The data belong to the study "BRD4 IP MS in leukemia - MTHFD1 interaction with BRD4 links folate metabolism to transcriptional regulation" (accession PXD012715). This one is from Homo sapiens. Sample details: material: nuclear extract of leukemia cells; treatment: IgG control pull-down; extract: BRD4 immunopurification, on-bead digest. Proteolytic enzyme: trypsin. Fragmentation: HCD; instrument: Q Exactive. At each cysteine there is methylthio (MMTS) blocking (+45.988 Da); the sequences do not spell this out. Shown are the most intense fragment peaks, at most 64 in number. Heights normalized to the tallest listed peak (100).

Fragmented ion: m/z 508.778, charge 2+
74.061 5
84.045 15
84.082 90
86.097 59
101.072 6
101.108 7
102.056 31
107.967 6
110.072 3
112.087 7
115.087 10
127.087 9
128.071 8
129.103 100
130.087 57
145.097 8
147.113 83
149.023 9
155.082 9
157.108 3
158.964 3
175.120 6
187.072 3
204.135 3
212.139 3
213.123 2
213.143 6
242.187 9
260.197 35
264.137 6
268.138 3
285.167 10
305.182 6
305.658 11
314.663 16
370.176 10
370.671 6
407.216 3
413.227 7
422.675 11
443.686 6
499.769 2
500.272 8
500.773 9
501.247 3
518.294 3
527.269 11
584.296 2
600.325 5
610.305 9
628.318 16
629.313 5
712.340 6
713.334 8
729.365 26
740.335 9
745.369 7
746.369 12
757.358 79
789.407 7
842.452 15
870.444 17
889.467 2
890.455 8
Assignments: 147.113 -> y1 +K, 260.197 -> y2 +L, 285.167 -> b2 +RQ, 413.227 -> b3 +Q, 527.269 -> b4 +N, 264.137 -> b4++, 628.318 -> b5 +T, 314.663 -> b5++, 757.358 -> b6 +E, 870.444 -> b7 +L, 129.103 -> y1-H2O, 130.087 -> y1-NH3, 242.187 -> y2-H2O, 268.138 -> b2-NH3, 610.305 -> b5-H2O, 305.658 -> b5-H2O++, 740.335 -> b6-NH3, 370.176 -> b6-H2O++, 370.671 -> b6-NH3++, 600.325 -> a5, 729.365 -> a6, 842.452 -> a7, 499.769 -> p-H2O++, 74.061 -> T immonium, 84.045 -> E-H2O immonium, 84.082 -> K-NH3 immonium, 86.097 -> L/I immonium, 101.072 -> Q immonium, 101.108 -> K immonium, 102.056 -> E immonium, 112.087 -> R-NH3 immonium
Likeliest peptide: RQQNTELK
Match confidence: 99%
Elemental formula: C41H73N15O15
Theoretical neutral mass: 1015.5411 Da
Protein match: Hemogen (HEMGN, Q9BXL5)
Organism: Homo sapiens
Residues whose order the peaks leave open: R1-Q2